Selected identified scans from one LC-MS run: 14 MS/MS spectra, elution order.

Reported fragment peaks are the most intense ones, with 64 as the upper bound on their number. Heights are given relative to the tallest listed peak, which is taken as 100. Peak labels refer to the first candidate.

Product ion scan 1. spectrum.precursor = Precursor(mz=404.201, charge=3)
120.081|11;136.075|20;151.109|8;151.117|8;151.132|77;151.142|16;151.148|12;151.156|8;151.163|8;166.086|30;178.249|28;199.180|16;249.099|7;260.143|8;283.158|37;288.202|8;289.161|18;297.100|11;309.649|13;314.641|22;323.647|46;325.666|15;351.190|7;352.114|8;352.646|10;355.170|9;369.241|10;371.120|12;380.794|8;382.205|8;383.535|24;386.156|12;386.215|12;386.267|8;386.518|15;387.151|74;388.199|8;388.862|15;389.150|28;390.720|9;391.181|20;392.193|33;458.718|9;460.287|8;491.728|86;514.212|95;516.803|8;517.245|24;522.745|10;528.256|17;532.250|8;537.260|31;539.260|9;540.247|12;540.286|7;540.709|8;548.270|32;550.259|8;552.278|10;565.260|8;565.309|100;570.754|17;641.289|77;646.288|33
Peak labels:
* 288.202 = y2+
* 565.309 = y4+
* 283.158 = y4++
* 260.143 = b2+
* 388.199 = b3+
* 517.245 = b4+
* 646.288 = b5+
* 323.647 = b5++
* 540.247 = b8++
* 314.641 = b5-H2O++
* 387.151 = QEE internal
* 389.150 = MQE internal
* 136.075 = imm(Y)
Likeliest peptide: KMQEEYNRI, probability 99%
Formula: C51H83N15O17S; Calculated monoisotopic mass: 1209.5812 Da; Source protein: Myeloid cell nuclear differentiation antigen (MNDA, P41218); Protein positions: 38-46; Neutral mass: 1209.581 Da

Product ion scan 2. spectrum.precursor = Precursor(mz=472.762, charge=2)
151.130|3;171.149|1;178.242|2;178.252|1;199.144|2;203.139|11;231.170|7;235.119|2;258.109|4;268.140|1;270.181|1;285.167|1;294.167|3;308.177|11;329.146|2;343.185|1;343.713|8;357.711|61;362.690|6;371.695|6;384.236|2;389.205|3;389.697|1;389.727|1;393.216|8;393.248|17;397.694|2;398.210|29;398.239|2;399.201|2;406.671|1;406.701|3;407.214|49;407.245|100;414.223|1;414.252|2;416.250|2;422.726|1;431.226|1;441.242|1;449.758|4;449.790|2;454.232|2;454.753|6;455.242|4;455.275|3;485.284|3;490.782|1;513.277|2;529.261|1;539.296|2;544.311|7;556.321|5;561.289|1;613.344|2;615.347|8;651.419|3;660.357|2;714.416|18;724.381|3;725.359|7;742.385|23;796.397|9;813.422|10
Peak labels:
* 203.139 = y2+
* 389.205 = y4+
* 561.289 = y6+
* 660.357 = y7+
* 285.167 = b2+
* 384.236 = b3+
* 485.284 = b4+
* 556.321 = b5+
* 613.344 = b6+
* 742.385 = b7+
* 371.695 = b7++
* 813.422 = b8+
* 407.214 = b8++
* 268.140 = b2-NH3+
* 539.296 = b5-NH3+
* 724.381 = b7-H2O+
* 725.359 = b7-NH3+
* 362.690 = b7-H2O++
* 796.397 = b8-NH3+
* 398.210 = b8-H2O++
* 258.109 = AGE internal
* 329.146 = AGEA internal
Likeliest peptide: QRVTAGEAL, probability 99%
Formula: C39H69N13O14; Calculated monoisotopic mass: 943.5087 Da; Source protein: Mitogen-activated protein kinase 12 (MAPK12, P53778); Protein positions: 298-306; Neutral mass: 943.509 Da
Likely interfering peptide: HRHIAVVL, charge 2, m/z 472.79; its peaks: y2+ 231.170, b2+ 294.167, b3+ 431.226, b4+ 544.311, b5+ 615.347, y6+ 651.419, b6+ 714.416

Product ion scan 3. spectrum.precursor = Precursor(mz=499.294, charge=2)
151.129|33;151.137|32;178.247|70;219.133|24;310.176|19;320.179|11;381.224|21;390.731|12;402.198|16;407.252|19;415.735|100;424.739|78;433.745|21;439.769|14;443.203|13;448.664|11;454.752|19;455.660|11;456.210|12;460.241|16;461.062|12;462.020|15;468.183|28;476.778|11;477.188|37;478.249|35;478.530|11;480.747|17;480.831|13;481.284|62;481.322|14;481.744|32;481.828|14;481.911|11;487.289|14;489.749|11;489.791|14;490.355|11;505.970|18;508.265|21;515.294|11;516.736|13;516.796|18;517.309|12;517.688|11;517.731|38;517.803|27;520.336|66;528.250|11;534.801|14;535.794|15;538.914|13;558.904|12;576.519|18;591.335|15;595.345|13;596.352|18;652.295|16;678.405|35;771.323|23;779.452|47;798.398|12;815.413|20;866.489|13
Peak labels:
* 219.133 = y2+
* 320.179 = y3+
* 478.249 = y5+
* 591.335 = y6+
* 407.252 = b3+
* 520.336 = b4+
* 678.405 = b6+
* 779.452 = b7+
* 866.489 = b8+
* 433.745 = b8++
* 460.241 = y5-H2O+
* 381.224 = b7-H2O++
* 424.739 = b8-H2O++
Likeliest peptide: RHIISATSL, probability 99%
Formula: C43H76N14O13; Calculated monoisotopic mass: 996.5716 Da; Source protein: Protein PRRC2B (PRRC2B, Q5JSZ5); Protein positions: 215-223; Neutral mass: 996.573 Da

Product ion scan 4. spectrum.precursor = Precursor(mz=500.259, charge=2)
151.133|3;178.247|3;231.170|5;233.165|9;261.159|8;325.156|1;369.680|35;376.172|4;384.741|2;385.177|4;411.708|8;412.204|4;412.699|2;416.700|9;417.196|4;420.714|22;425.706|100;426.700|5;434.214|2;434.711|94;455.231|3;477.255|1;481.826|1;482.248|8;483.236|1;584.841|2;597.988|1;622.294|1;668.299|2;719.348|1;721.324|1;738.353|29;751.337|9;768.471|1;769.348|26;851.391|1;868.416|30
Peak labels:
* 231.170 = y2+
* 668.299 = b6+
* 769.348 = b7+
* 385.177 = b7++
* 868.416 = b8+
* 434.711 = b8++
* 751.337 = b7-H2O+
* 376.172 = b7-H2O++
* 851.391 = b8-NH3+
* 425.706 = b8-H2O++
Likeliest peptide: IHTDSNTVL, probability 90%
Formula: C42H70N12O16; Calculated monoisotopic mass: 998.5033 Da; Source protein: BTB/POZ domain-containing protein 2 (BTBD2, Q9BX70); Protein positions: 425-433; Neutral mass: 998.503 Da

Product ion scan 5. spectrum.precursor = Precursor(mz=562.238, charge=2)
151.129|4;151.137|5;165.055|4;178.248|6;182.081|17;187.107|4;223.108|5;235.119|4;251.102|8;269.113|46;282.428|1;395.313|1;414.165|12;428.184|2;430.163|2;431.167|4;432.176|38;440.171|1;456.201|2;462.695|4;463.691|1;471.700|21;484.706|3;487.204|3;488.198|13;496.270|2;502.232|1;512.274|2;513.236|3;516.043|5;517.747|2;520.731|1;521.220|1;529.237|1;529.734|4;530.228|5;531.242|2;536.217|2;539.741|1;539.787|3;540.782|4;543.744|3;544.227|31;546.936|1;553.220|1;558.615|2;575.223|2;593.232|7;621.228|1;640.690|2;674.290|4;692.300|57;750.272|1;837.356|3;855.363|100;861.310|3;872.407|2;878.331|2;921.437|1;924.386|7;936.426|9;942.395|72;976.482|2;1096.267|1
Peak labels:
* 182.081 = y1+
* 269.113 = y2+
* 432.176 = y3+
* 531.242 = y4+
* 235.119 = b2+
* 593.232 = b5+
* 692.300 = b6+
* 855.363 = b7+
* 428.184 = b7++
* 942.395 = b8+
* 471.700 = b8++
* 251.102 = y2-H2O+
* 414.165 = y3-H2O+
* 513.236 = y4-H2O+
* 575.223 = b5-H2O+
* 674.290 = b6-H2O+
* 837.356 = b7-H2O+
* 924.386 = b8-H2O+
* 462.695 = b8-H2O++
Likeliest peptide: HPENDVYSY, probability 99%
Formula: C50H66N12O18; Calculated monoisotopic mass: 1122.4618 Da; Source protein: Hemogen (HEMGN, Q9BXL5); Protein positions: 473-481; Neutral mass: 1122.461 Da

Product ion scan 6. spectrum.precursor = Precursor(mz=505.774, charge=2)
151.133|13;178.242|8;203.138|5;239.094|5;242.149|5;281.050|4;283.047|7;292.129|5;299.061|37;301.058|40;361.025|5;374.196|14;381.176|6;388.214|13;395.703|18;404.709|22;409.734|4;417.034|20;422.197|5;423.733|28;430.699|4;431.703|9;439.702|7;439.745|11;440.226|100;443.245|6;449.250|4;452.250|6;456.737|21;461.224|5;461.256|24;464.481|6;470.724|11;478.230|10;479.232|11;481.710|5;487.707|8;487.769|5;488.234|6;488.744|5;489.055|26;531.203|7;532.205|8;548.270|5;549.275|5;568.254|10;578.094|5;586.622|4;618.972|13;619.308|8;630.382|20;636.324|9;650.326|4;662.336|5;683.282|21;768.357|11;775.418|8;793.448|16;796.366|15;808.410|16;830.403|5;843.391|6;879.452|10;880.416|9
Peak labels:
* 203.138 = y2+
* 374.196 = b3+
* 636.324 = b5+
* 808.410 = b7+
* 404.709 = b7++
* 879.452 = b8+
* 440.226 = b8++
* 395.703 = b7-H2O++
Likeliest peptide: HHVYVTAAL, probability 98%
Formula: C47H71N13O12; Calculated monoisotopic mass: 1009.5345 Da; Source protein: Cleavage stimulation factor subunit 3 (CSTF3, Q12996); Protein positions: 409-417; Neutral mass: 1009.533 Da

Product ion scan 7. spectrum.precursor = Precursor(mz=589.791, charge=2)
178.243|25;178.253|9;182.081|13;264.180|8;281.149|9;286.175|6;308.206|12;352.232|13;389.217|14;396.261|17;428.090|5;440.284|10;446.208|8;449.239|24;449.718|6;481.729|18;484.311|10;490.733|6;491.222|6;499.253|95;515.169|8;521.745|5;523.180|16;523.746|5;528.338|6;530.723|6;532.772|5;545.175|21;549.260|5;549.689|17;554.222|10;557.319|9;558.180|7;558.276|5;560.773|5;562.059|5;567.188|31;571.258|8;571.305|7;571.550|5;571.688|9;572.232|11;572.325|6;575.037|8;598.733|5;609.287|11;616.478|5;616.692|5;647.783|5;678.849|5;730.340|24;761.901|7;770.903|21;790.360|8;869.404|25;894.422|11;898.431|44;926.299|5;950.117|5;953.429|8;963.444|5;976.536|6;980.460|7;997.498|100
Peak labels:
* 182.081 = y1+
* 281.149 = y2+
* 449.239 = y4+
* 790.360 = y7+
* 953.429 = y8+
* 389.217 = b3+
* 730.340 = b6+
* 898.431 = b8+
* 449.718 = b8++
* 997.498 = b9+
* 499.253 = b9++
* 609.287 = PEDPAV internal
Likeliest peptide: KPYPEDPAVY, probability 99%
Formula: C56H79N11O17; Calculated monoisotopic mass: 1177.5655 Da; Source protein: CCR4-NOT transcription complex subunit 4 (CNOT4, O95628); Protein positions: 58-67; Neutral mass: 1177.567 Da

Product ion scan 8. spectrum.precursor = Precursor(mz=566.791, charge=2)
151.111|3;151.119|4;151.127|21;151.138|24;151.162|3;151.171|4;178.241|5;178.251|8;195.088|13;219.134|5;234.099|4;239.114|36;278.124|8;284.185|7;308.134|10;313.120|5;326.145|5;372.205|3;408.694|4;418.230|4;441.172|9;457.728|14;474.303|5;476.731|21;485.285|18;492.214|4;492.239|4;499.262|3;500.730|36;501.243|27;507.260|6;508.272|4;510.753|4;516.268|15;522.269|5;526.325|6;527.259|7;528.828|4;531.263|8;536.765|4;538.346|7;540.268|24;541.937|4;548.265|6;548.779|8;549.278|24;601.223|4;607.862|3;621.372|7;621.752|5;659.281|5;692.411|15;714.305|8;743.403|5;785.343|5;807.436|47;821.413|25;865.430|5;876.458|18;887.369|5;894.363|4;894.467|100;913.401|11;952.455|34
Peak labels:
* 219.134 = y2+
* 474.303 = y4+
* 621.372 = y5+
* 692.411 = y6+
* 807.436 = y7+
* 894.467 = y8+
* 516.268 = y9++
* 239.114 = b2+
* 326.145 = b3+
* 441.172 = b4+
* 659.281 = b6+
* 457.728 = b8++
* 501.243 = b9++
* 876.458 = y8-H2O+
* 507.260 = y9-H2O++
* 308.134 = b3-H2O+
* 492.239 = b9-H2O++
Likeliest peptide: THSDAFRVSL, probability 99%
Formula: C49H77N15O16; Calculated monoisotopic mass: 1131.5673 Da; Source protein: Alpha-protein kinase 1 (ALPK1, Q96QP1); Protein positions: 540-549; Neutral mass: 1131.567 Da

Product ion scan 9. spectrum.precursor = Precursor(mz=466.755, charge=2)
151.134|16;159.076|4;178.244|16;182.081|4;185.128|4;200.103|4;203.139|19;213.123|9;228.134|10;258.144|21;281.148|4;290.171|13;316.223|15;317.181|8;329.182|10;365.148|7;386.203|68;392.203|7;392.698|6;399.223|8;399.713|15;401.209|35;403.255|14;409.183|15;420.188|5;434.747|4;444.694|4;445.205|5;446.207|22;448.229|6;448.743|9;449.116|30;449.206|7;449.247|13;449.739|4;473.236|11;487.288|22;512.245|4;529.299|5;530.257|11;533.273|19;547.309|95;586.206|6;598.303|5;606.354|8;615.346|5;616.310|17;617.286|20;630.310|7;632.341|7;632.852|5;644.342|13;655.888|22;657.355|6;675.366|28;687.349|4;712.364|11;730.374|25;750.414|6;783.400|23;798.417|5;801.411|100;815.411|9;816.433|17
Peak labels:
* 203.139 = y2+
* 316.223 = y3+
* 403.255 = y4+
* 547.309 = y6+
* 675.366 = y7+
* 159.076 = b2+
* 258.144 = b3+
* 386.203 = b4+
* 473.236 = b5+
* 530.257 = b6+
* 617.286 = b7+
* 730.374 = b8+
* 801.411 = b9+
* 185.128 = y2-H2O+
* 529.299 = y6-H2O+
* 657.355 = y7-H2O+
* 512.245 = b6-H2O+
* 712.364 = b8-H2O+
* 783.400 = b9-H2O+
* 228.134 = VQ internal
* 329.182 = GSLA internal
Likeliest peptide: SAVQSGSLAL, probability 99%
Formula: C39H69N11O15; Calculated monoisotopic mass: 931.4975 Da; Source protein: Polypyrimidine tract-binding protein 3 (PTBP3, O95758); Protein positions: 155-164; Neutral mass: 931.495 Da

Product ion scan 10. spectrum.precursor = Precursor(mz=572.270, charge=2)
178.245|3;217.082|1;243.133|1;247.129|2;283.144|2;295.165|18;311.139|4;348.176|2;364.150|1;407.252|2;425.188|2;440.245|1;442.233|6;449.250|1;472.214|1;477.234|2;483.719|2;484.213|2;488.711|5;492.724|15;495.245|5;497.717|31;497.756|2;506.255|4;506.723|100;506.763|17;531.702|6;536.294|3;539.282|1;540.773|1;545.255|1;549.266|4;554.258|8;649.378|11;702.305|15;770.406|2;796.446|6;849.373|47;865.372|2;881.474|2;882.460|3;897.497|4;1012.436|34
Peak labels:
* 295.165 = y2+
* 442.233 = y3+
* 472.214 = b4+
* 702.305 = b6+
* 849.373 = b7+
* 425.188 = b7++
* 1012.436 = b8+
* 506.723 = b8++
* 497.717 = b8-H2O++
* 283.144 = FY-CO internal
* 311.139 = FY internal
Likeliest peptide: ARDETEFYL, probability 99%
Formula: C51H74N12O18; Calculated monoisotopic mass: 1142.5244 Da; Source protein: Large ribosomal subunit protein eL33 (RPL35A, P18077); Protein positions: 35-43; Neutral mass: 1142.525 Da
Likely interfering peptide: RHIEIFTDL, charge 2, m/z 572.31; its peaks: y2+ 247.129, y3+ 348.176, b3+ 407.252, y4+ 495.245, b4+ 536.294, b5+ 649.378, b6+ 796.446, b7+ 897.497

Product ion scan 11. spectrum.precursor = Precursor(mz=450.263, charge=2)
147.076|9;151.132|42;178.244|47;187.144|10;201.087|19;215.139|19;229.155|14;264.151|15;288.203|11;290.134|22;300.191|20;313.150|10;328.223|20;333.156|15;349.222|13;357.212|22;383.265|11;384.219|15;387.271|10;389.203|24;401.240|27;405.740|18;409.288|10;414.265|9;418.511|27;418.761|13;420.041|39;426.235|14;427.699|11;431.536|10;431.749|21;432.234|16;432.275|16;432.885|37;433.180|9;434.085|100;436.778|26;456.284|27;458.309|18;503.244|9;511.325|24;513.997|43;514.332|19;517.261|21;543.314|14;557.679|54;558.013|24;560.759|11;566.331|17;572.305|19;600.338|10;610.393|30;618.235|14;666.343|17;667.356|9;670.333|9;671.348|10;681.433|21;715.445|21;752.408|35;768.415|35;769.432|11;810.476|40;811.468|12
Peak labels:
* 300.191 = y3+
* 357.212 = y4+
* 572.305 = y6+
* 215.139 = b2+
* 328.223 = b3+
* 456.284 = b4+
* 543.314 = b5+
* 600.338 = b6+
* 768.415 = b8+
* 426.235 = y5-H2O+
* 187.144 = a2+
Likeliest peptide: TLIQSGPAL, probability 95%
Formula: C40H70N10O13; Calculated monoisotopic mass: 898.5124 Da; Source protein: Nuclear receptor coactivator 5 (NCOA5, Q9HCD5); Protein positions: 546-554; Neutral mass: 898.511 Da
Likely interfering peptide: ALVVQVAEA, charge 2, m/z 450.26; its peaks: y3+ 290.134, b4+ 383.265, y4+ 389.203, b5+ 511.325, y5+ 517.261, b6+ 610.393, b7+ 681.433, b8+ 810.476

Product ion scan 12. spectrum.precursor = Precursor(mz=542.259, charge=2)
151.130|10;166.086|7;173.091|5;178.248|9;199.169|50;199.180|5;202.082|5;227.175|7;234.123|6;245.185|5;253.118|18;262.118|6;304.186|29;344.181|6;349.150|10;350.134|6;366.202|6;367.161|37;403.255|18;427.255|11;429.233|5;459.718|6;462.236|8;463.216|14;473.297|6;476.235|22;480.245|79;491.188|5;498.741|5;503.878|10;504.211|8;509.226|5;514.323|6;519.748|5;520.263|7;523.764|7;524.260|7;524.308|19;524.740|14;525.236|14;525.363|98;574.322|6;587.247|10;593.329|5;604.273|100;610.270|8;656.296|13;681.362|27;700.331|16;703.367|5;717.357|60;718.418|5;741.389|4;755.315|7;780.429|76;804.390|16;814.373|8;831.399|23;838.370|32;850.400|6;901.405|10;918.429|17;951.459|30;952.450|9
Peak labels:
* 166.086 = y1+
* 253.118 = y2+
* 367.161 = y3+
* 480.245 = y4+
* 593.329 = y5+
* 262.118 = b2+
* 491.188 = b4+
* 604.273 = b5+
* 717.357 = b6+
* 831.399 = b7+
* 918.429 = b8+
* 350.134 = y3-NH3+
* 462.236 = y4-H2O+
* 463.216 = y4-NH3+
* 804.390 = y7-H2O+
* 951.459 = y8-H2O+
* 587.247 = b5-NH3+
* 700.331 = b6-NH3+
* 814.373 = b7-NH3+
* 901.405 = b8-NH3+
* 234.123 = a2+
* 349.150 = a3+
* 202.082 = NS internal
Likeliest peptide: NFDNILNSF, probability 99%
Formula: C49H70N12O16; Calculated monoisotopic mass: 1082.5033 Da; Source protein: Two pore channel protein 1 (TPCN1, Q9ULQ1); Protein positions: 629-637; Neutral mass: 1082.503 Da
Likely interfering peptide: ILAEFEM[+15.9949]TL, charge 2, m/z 541.78; its peaks: b2+ 227.175, b4+ 427.255, y4+ 509.226, b5+ 574.322, y5+ 656.296, b6+ 703.367, b7+ 850.400

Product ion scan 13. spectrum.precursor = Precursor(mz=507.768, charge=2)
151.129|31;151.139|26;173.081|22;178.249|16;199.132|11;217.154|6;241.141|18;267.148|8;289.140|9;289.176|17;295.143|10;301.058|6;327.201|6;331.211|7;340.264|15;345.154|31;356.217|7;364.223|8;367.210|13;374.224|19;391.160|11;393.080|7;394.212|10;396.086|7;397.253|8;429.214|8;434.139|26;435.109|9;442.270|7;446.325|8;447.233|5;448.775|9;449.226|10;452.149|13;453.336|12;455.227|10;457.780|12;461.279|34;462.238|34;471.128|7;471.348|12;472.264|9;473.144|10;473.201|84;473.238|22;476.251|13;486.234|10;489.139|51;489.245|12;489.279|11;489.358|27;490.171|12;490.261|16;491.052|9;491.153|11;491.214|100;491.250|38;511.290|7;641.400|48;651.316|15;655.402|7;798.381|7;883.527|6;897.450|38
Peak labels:
* 217.154 = y2+
* 364.223 = y3+
* 511.290 = y4+
* 651.316 = b6+
* 798.381 = b7+
* 897.450 = b8+
* 486.234 = b5-H2O+
Likeliest peptide: ALDGFFFVV, probability 85%
Formula: C52H71N9O12; Calculated monoisotopic mass: 1013.5222 Da; Neutral mass: 1013.521 Da

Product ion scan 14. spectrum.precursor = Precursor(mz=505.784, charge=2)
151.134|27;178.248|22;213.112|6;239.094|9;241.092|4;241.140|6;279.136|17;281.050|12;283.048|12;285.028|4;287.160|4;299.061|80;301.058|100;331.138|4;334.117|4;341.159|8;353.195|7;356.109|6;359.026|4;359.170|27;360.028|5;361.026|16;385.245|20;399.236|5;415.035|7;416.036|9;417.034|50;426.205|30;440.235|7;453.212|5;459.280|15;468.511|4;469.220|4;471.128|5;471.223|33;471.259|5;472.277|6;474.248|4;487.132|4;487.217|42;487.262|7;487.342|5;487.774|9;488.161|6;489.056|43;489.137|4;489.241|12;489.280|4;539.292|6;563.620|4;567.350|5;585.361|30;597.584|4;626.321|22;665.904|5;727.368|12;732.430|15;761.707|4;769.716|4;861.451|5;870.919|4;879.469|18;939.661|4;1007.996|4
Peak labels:
* 279.136 = y2+
* 426.205 = y3+
* 539.292 = y4+
* 626.321 = y5+
* 727.368 = y6+
* 385.245 = b4+
* 472.277 = b5+
* 585.361 = b6+
* 732.430 = b7+
* 879.469 = b8+
* 567.350 = b6-H2O+
* 861.451 = b8-H2O+
Likeliest peptide: GLLTSLFM[+15.9949]L, probability 99%
Formula: C47H79N9O13S; Calculated monoisotopic mass: 1009.5518 Da; Source protein: V-type proton ATPase subunit S1 (ATP6AP1, Q15904); Protein positions: 429-437; Neutral mass: 1009.553 Da

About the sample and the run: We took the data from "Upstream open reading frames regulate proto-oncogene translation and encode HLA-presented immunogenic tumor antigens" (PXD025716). The origin of the sample is Homo sapiens. The sample: material: CD34-enriched hematopoietic progenitor cells from mobilized blood; clinical group: benign (no hematological malignancy); extract: HLA class I peptides (W6/32 immunoaffinity); method: nano-LC-MS/MS, Orbitrap Fusion Lumos, CID, positive. No protease was used to prepare these peptides. Ions fragmented via CID.